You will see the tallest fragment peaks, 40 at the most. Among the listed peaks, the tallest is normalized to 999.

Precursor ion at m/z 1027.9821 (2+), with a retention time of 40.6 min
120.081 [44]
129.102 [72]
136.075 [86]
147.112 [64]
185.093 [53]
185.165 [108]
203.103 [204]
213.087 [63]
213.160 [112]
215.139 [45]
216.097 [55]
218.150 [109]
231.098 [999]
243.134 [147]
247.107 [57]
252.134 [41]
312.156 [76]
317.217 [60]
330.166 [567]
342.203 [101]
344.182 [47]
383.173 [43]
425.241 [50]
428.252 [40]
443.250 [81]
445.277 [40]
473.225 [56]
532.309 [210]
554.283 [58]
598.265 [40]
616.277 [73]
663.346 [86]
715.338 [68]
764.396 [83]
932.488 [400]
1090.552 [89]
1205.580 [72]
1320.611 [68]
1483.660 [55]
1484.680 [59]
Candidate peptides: {"TEVLEYDDGTPATMSQVAK": 0.99}
Modifications: none; Chemical formula: C87H139N21O34S; Explained intensity: 89%; Cleavages seen: 15 of 18; Source protein: Cytochrome c1, heme protein, mitochondrial (Cyc1, Q9D0M3); Protein's organism: Mus musculus; Precursor neutral mass: 2053.950 Da; Specificity: one end was not made by the enzyme; Order not fixed by the main ion series: T1-E2, G9-T10, P11-A12
Peaks accounted for: 231.098 -> b2+; 330.166 -> b3+; 932.488 -> y9+; 532.309 -> y5+; 203.103 -> a2+; 243.134 -> int. LE; 213.160 -> int. VL; 218.150 -> y2+; 185.165 -> int. VL-CO; 342.203 -> int. EVL; 1090.552 -> y11+; 663.346 -> y6+; 136.075 -> Y immonium; 764.396 -> y7+; 443.250 -> b4+; 312.156 -> b3-H2O+; 616.277 -> int. PATMSQ; 129.102 -> y1-H2O+; 1205.580 -> y12+; 1320.611 -> y13+; 147.112 -> y1+; 213.087 -> b2-H2O+; 317.217 -> y3+; 554.283 -> b5-H2O+; 216.097 -> int. SQ; 1483.660 -> y14+; 425.241 -> b4-H2O+; 215.139 -> int. LE-CO; 428.252 -> y4-NH3+; 445.277 -> y4+

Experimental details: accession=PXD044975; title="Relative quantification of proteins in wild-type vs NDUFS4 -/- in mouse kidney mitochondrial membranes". The sample was taken from Mus musculus. Recorded for this sample: material: kidney mitochondrial membranes; genotype: Ndufs4 knockout (-/-); health: Leigh syndrome model; time: age 4-5 weeks. Protease: trypsin. Peptides were fragmented with HCD and the spectra were recorded on Q Exactive HF.